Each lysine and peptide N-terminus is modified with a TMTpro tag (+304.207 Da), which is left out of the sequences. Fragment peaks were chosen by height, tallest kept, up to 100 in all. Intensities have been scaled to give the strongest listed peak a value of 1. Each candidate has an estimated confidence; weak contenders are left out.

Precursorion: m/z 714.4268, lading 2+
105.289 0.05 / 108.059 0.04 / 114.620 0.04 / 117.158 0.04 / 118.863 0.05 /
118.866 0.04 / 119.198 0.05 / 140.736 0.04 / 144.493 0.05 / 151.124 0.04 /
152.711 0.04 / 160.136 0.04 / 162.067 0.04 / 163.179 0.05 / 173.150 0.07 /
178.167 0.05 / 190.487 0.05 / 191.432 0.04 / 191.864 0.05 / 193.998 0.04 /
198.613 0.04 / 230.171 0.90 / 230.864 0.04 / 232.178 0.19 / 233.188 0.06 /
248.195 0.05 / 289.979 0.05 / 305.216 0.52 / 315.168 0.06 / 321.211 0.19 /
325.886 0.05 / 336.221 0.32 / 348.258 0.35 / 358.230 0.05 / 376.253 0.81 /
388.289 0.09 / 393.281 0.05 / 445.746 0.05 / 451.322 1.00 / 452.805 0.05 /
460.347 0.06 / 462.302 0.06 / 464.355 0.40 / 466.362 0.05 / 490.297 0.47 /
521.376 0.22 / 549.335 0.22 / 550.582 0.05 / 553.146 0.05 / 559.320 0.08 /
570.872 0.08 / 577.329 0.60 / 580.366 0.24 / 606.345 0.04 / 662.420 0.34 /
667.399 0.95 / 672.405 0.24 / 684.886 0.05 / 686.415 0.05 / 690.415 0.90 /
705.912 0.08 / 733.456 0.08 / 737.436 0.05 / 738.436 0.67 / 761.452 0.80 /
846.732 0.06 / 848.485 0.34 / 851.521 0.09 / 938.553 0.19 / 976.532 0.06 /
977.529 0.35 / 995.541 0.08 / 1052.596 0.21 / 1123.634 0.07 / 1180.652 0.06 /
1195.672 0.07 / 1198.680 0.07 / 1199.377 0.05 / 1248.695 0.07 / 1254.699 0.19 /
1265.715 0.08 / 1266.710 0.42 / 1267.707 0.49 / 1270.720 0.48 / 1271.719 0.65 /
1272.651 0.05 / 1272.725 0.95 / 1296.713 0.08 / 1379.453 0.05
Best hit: ANSLASEK (0.99)
Modifications: only the fixed ones | Formula: C49[13C]14H108N12[15N]4O20 | Calculated monoisotopic mass: 1426.8277 Da | Mass error: +7.9 ppm | Explained intensity: 54% | Bonds covered: 7 of 7 | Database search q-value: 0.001 | Order not fixed by the main ion series: none
Matched peaks: 305.216 cleaved tag | 315.168 int NSL | 348.258 a1 | 376.253 b1 | 451.322 y1 | 462.302 a2 | 490.297 b2 | 549.335 a3 | 559.320 b3-H2O | 577.329 b3 | 580.366 y2 | 662.420 a4 | 667.399 y3 | 672.405 b4-H2O | 690.415 b4 | 705.912 p-NH3++ | 733.456 a5 | 738.436 y4 | 761.452 b5 | 848.485 b6 | 851.521 y5 | 938.553 y6 | 977.529 b7 | 1052.596 y7

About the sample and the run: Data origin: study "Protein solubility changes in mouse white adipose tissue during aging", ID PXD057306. Species: Mus musculus. Sample details: run type: fraction series; material: white adipose tissue; fraction: basic pH reverse phase fraction 26. Enzymatic digestion was performed using trypsin. Setup: Q Exactive HF, HCD.